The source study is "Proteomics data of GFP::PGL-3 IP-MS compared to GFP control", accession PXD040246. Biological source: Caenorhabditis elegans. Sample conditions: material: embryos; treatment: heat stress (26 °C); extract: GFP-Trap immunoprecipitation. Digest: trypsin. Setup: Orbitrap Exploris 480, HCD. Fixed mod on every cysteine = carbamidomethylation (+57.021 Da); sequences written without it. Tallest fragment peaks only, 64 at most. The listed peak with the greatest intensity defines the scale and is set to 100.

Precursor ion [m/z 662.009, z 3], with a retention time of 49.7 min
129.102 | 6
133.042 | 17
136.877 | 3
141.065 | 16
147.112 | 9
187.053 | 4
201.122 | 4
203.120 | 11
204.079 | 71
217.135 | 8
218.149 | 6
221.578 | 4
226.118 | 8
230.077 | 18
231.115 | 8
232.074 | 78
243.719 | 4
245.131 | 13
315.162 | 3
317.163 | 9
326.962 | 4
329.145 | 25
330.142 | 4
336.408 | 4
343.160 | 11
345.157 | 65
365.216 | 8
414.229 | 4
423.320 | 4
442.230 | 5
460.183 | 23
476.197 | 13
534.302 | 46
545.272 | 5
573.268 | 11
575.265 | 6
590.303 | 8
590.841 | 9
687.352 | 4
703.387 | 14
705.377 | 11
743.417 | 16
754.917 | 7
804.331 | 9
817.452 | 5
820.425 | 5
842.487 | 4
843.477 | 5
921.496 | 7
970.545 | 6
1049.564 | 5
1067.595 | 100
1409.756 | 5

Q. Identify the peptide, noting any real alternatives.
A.
  CAIMVNDIPQVHQIFAK (high)

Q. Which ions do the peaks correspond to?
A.
129.102: y1-H2O
133.042: a1
147.112: y1
201.122: y2-NH3
203.120: int MV-CO
204.079: a2
217.135: int IM-CO
218.149: y2
226.118: int PQ
230.077: int ND
231.115: int MV
232.074: b2
245.131: int IM
317.163: a3
329.145: int VND
343.160: int NDI
345.157: b3
365.216: y3
442.230: int VNDI
460.183: int MVND
476.197: b4
534.302: y9++
575.265: b5
590.303: int PQVHQ
590.841: y10++
703.387: int PQVHQI
705.377: y12++
743.417: y6
754.917: y13++
804.331: b7
820.425: y14++
842.487: y7
970.545: y8
1067.595: y9
1409.756: y12

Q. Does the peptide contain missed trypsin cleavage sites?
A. It has none.